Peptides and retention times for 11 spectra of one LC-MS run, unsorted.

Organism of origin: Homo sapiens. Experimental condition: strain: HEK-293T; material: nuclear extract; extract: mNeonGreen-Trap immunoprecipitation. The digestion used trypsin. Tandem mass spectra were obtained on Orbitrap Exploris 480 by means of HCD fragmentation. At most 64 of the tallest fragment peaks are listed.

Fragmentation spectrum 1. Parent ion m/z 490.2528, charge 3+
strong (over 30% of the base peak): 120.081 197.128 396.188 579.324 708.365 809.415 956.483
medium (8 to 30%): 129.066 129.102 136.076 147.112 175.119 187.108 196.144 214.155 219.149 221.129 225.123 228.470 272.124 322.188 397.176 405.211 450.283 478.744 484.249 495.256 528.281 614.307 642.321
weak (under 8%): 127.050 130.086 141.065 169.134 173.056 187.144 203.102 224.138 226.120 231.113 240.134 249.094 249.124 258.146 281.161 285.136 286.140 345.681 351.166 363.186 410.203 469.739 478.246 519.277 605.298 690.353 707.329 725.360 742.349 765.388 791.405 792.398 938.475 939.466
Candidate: QLGDVFTEEKFR (prob. 0.99)
Fragment ions: F immonium (120.08) | internal-GD (173.06) | y1 (175.12) | a2 (214.16) | internal-FT-CO (221.13) | b2-H2O (224.14) | b2-NH3 (225.12) | internal-FT-H2O (231.11) | internal-EK-H2O (240.13) | internal-FT (249.12) | internal-EK (258.15) | internal-GDV (272.12) | b3-H2O (281.16) | internal-LGD (286.14) | y2 (322.19) | y5-H2O++ (345.68) | b4-H2O (396.19) | b4-NH3 (397.18) | y6++ (405.21) | y3 (450.28) | y7-H2O++ (469.74) | y7++ (478.74) | precursor-H2O+++ (484.25) | b5-H2O (495.26) | y8-H2O++ (519.28) | y8++ (528.28) | y4 (579.32) | y10-H2O++ (605.30) | y10++ (614.31) | b6-H2O (642.32) | y5-H2O (690.35) | y5 (708.37) | y6-H2O (791.41) | y6 (809.42) | y7-H2O (938.48) | y7 (956.48)
Eluted at 55.9 min

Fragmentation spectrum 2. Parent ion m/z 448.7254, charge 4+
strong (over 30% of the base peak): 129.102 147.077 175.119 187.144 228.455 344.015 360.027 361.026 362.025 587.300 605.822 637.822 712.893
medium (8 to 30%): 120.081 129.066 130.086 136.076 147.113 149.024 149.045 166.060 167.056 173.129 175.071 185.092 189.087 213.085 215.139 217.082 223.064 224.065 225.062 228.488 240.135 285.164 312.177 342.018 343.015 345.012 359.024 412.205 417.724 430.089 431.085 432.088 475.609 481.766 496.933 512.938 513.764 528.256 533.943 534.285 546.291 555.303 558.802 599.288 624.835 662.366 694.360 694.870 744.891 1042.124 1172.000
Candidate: SSETLTFKRPEGM(+15.99)HR (prob. 0.99)
Fragment ions: F immonium (120.08) | a2 (147.08) | b2 (175.07) | y1 (175.12) | y2 (312.18) | y8-CH4SO++ (481.77) | y12+++ (496.93) | y8++ (513.76) | y9-CH4SO++ (555.30) | y9++ (587.30) | y10-CH4SO++ (605.82) | y10++ (637.82) | y11-CH4SO++ (662.37) | y11++ (694.36) | y12-CH4SO++ (712.89) | y12++ (744.89)
Eluted at 25.0 min

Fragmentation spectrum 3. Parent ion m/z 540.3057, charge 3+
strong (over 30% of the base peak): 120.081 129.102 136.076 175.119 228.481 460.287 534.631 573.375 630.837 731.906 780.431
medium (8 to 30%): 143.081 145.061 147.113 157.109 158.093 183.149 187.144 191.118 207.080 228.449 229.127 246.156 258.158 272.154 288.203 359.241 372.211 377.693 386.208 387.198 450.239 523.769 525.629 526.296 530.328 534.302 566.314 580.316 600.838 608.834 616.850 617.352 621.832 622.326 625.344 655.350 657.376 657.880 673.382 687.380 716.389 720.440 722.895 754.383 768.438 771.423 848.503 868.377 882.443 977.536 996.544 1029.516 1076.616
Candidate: RTERVEQFLTIAR (prob. 0.99)
Fragment ions: F immonium (120.08) | y1-H2O (157.11) | y1-NH3 (158.09) | y1 (175.12) | y2-NH3 (229.13) | y2 (246.16) | b2 (258.16) | b4++ (272.15) | y3 (359.24) | b6-NH3++ (377.69) | b6++ (386.21) | b3 (387.20) | b7++ (450.24) | y4 (460.29) | b8++ (523.77) | precursor-H2O+++ (534.30) | precursor-NH3+++ (534.63) | y5 (573.38) | b9++ (580.32) | y10++ (616.85) | y10++ 13C (617.35) | b10-H2O++ (621.83) | b10-NH3++ (622.33) | b5-NH3 (625.34) | b10++ (630.84) | b11++ (687.38) | y6 (720.44) | b12++ (722.90) | y12++ (731.91) | b6-NH3 (754.38) | b6 (771.42) | y7 (848.50) | b7-NH3 (882.44) | y8 (977.54) | b8-NH3 (1029.52) | y9 (1076.62)
Eluted at 46.8 min

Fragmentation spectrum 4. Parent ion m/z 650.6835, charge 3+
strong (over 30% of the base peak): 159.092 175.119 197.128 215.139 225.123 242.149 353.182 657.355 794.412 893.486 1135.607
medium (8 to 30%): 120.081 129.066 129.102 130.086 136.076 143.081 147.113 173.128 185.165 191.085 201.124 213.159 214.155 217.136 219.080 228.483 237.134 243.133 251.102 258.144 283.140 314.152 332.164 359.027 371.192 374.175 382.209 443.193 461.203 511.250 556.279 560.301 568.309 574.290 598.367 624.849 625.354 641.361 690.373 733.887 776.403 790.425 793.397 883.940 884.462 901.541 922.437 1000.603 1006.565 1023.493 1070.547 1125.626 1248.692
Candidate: ELQLSMLEIVHPGQVEK (prob. 0.99)
Fragment ions: y1-H2O (129.10) | y1-NH3 (130.09) | y1 (147.11) | internal-LS-CO (173.13) | internal-IV-CO (185.17) | internal-SM-CO (191.09) | internal-LS (201.12) | internal-IV (213.16) | internal-LQ-CO (214.16) | a2 (215.14) | internal-SM (219.08) | b2-H2O (225.12) | internal-VH (237.13) | internal-LQ (242.15) | b2 (243.13) | y2-H2O (258.14) | internal-PGQ (283.14) | internal-LSM-H2O (314.15) | internal-LSM (332.16) | b3-H2O (353.18) | b3 (371.19) | internal-MLE (374.18) | internal-PGQV (382.21) | internal-SMLE (461.20) | internal-PGQVE (511.25) | y5 (560.30) | y10++ (568.31) | y11++ (624.85) | y11++ 13C (625.35) | y6 (657.36) | y12++ (690.37) | y13++ (733.89) | y7-H2O (776.40) | y14++ (790.43) | y7 (794.41) | y8 (893.49) | y9 (1006.57) | y10 (1135.61) | y11 (1248.69)
Eluted at 73.4 min

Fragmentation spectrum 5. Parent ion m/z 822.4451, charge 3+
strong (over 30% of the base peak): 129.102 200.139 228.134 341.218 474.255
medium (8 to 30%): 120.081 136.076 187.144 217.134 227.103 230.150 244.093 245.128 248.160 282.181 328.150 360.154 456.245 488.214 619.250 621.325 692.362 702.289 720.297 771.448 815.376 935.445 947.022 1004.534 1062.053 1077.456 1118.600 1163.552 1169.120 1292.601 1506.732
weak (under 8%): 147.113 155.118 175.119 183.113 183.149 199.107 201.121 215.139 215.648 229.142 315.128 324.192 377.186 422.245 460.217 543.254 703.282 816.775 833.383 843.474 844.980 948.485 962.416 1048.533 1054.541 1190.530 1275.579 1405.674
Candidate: KTLDDGFFPFIILDAINDRVR (prob. 0.99)
Fragment ions: F immonium (120.08) | y1 (175.12) | y3++ (215.65) | b2 (230.15) | y7++ (422.25) | y13++ (771.45) | precursor-NH3+++ (816.78) | y7 (843.47) | y14++ (844.98) | y16++ (947.02) | y17++ (1004.53) | y18++ (1062.05) | y19++ (1118.60) | y20++ (1169.12)
Probably co-isolated: NLIPFDQMTIEDLNEAFPETK/3 at m/z 822.40, with y1 (147.11) | b2 (228.13) | y2 (248.16) | b3 (341.22) | y4 (474.26) | y5 (621.33) | y6 (692.36) | y8 (935.45) | y9 (1048.53) | y11 (1292.60) | y13 (1506.73)
Eluted at 98.9 min

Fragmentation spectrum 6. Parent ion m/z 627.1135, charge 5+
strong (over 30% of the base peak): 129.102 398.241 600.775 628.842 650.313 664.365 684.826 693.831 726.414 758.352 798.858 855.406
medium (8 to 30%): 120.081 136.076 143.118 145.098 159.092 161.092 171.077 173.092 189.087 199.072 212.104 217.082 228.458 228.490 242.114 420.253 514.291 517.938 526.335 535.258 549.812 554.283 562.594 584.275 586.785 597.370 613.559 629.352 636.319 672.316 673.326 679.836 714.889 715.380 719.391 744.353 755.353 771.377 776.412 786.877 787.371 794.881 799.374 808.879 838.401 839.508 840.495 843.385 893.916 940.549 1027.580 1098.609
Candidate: QDRNQRPSSMVSETSTAGTASTLEAKPGPK (prob. 0.99)
Fragment ions: y1-H2O (129.10) | internal-TA-CO (145.10) | internal-TS-CO (161.09) | internal-TS-H2O (171.08) | internal-TA (173.09) | internal-TS (189.09) | internal-SE-H2O (199.07) | internal-SE (217.08) | y4 (398.24) | y8++ (420.25) | y10++ (514.29) | y5 (526.34) | b9++ (535.26) | y11++ (549.81) | y6 (597.37) | b10++ (600.78) | y13++ (628.84) | b11++ (650.31) | y14++ (664.37) | b12-H2O++ (684.83) | b12++ (693.83) | y15++ (714.89) | y7 (726.41) | b13++ (758.35) | b14++ (808.88) | y8 (839.51) | b15-H2O++ (843.39) | b16-H2O++ (893.92) | y9 (940.55) | y10 (1027.58) | y11 (1098.61)
Eluted at 35.5 min

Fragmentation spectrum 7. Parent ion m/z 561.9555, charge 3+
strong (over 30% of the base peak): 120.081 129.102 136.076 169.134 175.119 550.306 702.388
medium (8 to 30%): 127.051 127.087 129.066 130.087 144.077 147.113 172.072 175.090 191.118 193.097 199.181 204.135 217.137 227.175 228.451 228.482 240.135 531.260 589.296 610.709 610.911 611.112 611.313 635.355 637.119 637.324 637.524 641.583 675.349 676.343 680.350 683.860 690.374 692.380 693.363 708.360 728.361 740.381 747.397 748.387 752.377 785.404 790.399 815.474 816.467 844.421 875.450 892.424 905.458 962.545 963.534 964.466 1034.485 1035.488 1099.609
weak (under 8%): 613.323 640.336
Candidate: NGENGIHFLLNRDGK (prob. 0.99)
Fragment ions: F immonium (120.08) | y1-H2O (129.10) | y1-NH3 (130.09) | a2 (144.08) | y1 (147.11) | b2 (172.07) | y2 (204.14) | y9++ (550.31) | y5 (589.30) | y11++ (635.36) | y12-NH3++ (683.86) | y12++ (692.38) | y6 (702.39) | y13-NH3++ (748.39) | y14++ (785.40) | y7 (815.47) | y8 (962.55) | b9-H2O (964.47) | y9 (1099.61)
Eluted at 44.3 min

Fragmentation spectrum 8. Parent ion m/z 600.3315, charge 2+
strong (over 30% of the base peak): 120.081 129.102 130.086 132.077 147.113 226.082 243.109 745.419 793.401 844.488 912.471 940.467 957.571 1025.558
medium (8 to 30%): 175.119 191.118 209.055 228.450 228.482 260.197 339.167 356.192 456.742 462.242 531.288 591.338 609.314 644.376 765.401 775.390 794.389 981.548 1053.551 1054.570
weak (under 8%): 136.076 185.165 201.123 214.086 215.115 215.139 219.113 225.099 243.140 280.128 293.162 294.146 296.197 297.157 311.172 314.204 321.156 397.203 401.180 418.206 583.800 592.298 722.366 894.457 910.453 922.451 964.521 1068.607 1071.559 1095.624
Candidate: AFSRFPSFLK (prob. 0.99)
Fragment ions: F immonium (120.08) | y1-H2O (129.10) | y1-NH3 (130.09) | y1 (147.11) | a2 (191.12) | b2 (219.11) | y2 (260.20) | b7++ (397.20) | b4 (462.24) | b5 (609.31) | a7 (765.40) | b7-H2O (775.39) | b7 (793.40) | a8 (912.47) | b8-H2O (922.45) | b8 (940.47) | y8-NH3 (964.52) | y8 (981.55) | a9 (1025.56) | b9 (1053.55)
Eluted at 57.6 min

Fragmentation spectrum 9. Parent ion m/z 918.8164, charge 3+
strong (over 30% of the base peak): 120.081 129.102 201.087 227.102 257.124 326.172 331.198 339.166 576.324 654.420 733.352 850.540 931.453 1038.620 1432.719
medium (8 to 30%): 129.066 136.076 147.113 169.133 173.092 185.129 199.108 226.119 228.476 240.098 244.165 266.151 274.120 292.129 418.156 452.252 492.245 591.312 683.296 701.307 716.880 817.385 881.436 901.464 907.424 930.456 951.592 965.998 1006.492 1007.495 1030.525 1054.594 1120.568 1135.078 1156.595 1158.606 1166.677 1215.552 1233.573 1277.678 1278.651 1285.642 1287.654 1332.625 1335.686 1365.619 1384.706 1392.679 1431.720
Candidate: AEMDLKELSESVQQQSTPVPLISPK (prob. 0.99)
Fragment ions: y1-H2O (129.10) | y1 (147.11) | a2 (173.09) | b2 (201.09) | y2 (244.17) | y3 (331.20) | y6 (654.42) | b7 (817.39) | y8 (850.54) | b8 (930.46) | y9 (951.59) | y10 (1038.62) | y11 (1166.68) | b11-H2O (1215.55) | b11 (1233.57) | y23++ (1277.68) | b12 (1332.63)
Eluted at 77.5 min

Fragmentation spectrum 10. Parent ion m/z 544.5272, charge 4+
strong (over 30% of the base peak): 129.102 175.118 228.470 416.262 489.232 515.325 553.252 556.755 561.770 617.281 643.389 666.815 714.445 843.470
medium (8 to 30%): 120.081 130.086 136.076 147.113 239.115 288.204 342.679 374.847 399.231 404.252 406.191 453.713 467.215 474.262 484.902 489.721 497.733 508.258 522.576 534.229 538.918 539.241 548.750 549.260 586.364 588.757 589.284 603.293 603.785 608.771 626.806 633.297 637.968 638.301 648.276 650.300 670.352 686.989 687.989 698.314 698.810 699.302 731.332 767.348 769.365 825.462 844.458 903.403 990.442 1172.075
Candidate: KGHVSSHDEQQVEAGAVQLR (prob. 0.99)
Fragment ions: y1 (175.12) | y2 (288.20) | y3-NH3 (399.23) | y3 (416.26) | b9++ (489.23) | y4 (515.33) | b10++ (553.25) | y5 (586.36) | b11-NH3++ (608.77) | b11++ (617.28) | y6 (643.39) | b12++ (666.82) | b13++ (731.33) | y8-H2O (825.46) | y8 (843.47)
Eluted at 28.3 min

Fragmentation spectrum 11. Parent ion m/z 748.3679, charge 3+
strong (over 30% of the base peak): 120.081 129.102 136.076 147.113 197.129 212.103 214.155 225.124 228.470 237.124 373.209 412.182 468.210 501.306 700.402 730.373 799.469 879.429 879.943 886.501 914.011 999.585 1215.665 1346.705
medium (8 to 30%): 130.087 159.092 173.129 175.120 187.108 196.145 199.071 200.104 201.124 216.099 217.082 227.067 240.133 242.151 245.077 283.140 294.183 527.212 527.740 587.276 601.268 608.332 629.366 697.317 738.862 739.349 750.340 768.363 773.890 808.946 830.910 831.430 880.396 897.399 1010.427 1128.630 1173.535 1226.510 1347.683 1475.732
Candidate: QLEDPNAEMSELSVAQKPEK (prob. 0.99)
Fragment ions: y1-H2O (129.10) | y1-NH3 (130.09) | y1 (147.11) | internal-LS-CO (173.13) | y3++ (187.11) | internal-SE-H2O (199.07) | internal-AQ (200.10) | internal-LS (201.12) | internal-PN (212.10) | a2 (214.16) | internal-SE (217.08) | b2-NH3 (225.12) | internal-ED-H2O (227.07) | b2 (242.15) | internal-ED (245.08) | internal-PNA (283.14) | y3 (373.21) | internal-PNAE (412.18) | b4-H2O (468.21) | y4 (501.31) | y11++ (608.33) | y5 (629.37) | b6 (697.32) | y6 (700.40) | b7-H2O (750.34) | b7 (768.36) | y14++ (773.89) | y7 (799.47) | y15++ (830.91) | y8 (886.50) | b8 (897.40) | y9 (999.59) | b9-H2O (1010.43) | y10 (1128.63) | y11 (1215.67) | b11-H2O (1226.51) | y12 (1346.71) | y13 (1475.73)
Eluted at 52.4 min